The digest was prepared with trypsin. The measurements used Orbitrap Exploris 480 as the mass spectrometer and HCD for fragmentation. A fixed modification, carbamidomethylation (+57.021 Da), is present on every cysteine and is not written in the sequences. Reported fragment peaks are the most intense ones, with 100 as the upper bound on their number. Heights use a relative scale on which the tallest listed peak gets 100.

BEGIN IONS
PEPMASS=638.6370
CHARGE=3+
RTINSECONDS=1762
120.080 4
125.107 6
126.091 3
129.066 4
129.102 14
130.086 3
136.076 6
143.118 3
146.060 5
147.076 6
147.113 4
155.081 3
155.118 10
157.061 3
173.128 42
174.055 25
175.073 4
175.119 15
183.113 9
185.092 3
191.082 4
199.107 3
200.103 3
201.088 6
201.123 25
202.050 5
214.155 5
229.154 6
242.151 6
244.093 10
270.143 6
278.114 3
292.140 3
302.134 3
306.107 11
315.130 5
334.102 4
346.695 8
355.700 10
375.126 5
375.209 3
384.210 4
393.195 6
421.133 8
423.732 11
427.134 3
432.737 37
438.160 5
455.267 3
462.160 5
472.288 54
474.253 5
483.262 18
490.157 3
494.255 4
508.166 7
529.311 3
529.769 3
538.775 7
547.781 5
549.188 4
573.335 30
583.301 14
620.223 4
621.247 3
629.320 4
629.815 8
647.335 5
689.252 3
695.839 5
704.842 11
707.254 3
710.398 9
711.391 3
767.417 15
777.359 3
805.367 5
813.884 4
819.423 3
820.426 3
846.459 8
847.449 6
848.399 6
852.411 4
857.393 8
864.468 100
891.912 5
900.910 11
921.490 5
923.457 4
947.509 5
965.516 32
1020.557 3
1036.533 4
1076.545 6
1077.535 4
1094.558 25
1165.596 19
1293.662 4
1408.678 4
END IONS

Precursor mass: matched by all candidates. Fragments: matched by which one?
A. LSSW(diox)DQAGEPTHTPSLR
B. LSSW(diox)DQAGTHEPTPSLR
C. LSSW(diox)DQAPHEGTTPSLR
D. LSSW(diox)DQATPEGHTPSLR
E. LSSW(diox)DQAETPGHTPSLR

E

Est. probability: 90%
Assigned peaks:
| m/z | ion |
|---|---|
| 147.076 | int(SS-28) |
| 155.081 | int(PG) |
| 157.061 | int(SS-18) |
| 173.128 | a2 |
| 175.073 | int(SS) |
| 175.119 | y1 |
| 183.113 | b2-18 |
| 185.092 | int(PS) |
| 199.107 | int(TP) |
| 200.103 | int(QA) |
| 201.088 | int(AE) |
| 201.123 | b2 |
| 244.093 | int(DQ) |
| 270.143 | b3-18 |
| 278.114 | int(SW(diox)-28) |
| 292.140 | int(PGH) |
| 302.134 | int(AET) |
| 306.107 | int(SW(diox)) |
| 315.130 | int(DQA) |
| 334.102 | int(W(diox)D) |
| 346.695 | y6-18^2 |
| 355.700 | y6^2 |
| 375.209 | y7-18^2 |
| 384.210 | y7^2 |
| 421.133 | int(SW(diox)D) |
| 423.732 | y8-18^2 |
| 432.737 | y8^2 |
| 462.160 | int(W(diox)DQ) |
| 472.288 | y4 |
| 474.253 | y9-18^2 |
| 483.262 | y9^2 |
| 508.166 | int(SSW(diox)D) |
| 538.775 | y10-18^2 |
| 547.781 | y10^2 |
| 573.335 | y5 |
| 583.301 | y11^2 |
| 621.247 | b5 |
| 647.335 | y12^2 |
| 695.839 | y13-18^2 |
| 704.842 | y13^2 |
| 710.398 | y6 |
| 767.417 | y7 |
| 805.367 | y14-17^2 |
| 813.884 | y14^2 |
| 846.459 | y8-18 |
| 847.449 | y8-17 |
| 857.393 | y15^2 |
| 864.468 | y8 |
| 891.912 | y16-18^2 |
| 900.910 | y16^2 |
| 947.509 | y9-18 |
| 965.516 | y9 |
| 1076.545 | y10-18 |
| 1077.535 | y10-17 |
| 1094.558 | y10 |
| 1165.596 | y11 |
| 1293.662 | y12 |
| 1408.678 | y13 |